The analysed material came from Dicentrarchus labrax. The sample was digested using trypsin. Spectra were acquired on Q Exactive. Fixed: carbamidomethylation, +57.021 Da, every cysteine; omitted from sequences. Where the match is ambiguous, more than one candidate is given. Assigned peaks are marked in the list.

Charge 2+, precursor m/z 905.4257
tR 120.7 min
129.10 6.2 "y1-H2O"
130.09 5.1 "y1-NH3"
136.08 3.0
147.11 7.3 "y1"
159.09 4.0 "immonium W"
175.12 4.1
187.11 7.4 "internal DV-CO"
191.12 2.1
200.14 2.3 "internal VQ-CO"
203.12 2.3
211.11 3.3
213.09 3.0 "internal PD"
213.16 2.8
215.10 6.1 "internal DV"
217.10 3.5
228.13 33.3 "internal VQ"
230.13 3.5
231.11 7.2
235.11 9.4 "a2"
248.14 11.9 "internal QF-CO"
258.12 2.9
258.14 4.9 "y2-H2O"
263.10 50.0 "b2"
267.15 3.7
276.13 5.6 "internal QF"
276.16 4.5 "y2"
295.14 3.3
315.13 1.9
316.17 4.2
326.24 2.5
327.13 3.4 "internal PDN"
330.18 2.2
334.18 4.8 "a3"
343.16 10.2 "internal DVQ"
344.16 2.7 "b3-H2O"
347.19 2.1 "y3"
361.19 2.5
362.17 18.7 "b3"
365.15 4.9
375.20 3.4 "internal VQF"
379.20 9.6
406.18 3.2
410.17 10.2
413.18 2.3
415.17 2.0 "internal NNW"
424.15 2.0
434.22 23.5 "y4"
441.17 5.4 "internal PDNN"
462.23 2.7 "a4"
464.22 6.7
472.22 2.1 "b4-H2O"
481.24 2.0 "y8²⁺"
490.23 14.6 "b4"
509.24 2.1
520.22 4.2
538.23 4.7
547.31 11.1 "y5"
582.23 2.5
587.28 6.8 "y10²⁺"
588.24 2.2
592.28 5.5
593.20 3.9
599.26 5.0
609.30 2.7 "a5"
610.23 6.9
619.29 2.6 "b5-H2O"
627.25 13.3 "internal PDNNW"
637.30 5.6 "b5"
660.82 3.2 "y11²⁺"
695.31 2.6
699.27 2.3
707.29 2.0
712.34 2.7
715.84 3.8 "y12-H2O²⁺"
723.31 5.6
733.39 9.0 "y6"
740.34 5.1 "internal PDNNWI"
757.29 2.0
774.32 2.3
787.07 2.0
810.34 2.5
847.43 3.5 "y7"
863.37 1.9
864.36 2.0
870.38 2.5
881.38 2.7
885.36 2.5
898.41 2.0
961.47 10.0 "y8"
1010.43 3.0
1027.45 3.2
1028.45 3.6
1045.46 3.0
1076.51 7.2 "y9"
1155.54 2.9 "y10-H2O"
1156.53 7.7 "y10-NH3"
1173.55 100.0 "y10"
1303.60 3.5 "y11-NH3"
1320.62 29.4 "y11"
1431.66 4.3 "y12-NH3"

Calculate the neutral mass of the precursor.
(m/z − 1.00728) × 2 = 1808.837 Da.

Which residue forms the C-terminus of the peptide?
Lysine, i.e. K.

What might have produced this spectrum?
FDVQFPDNNWISAEK (confidence 0.99)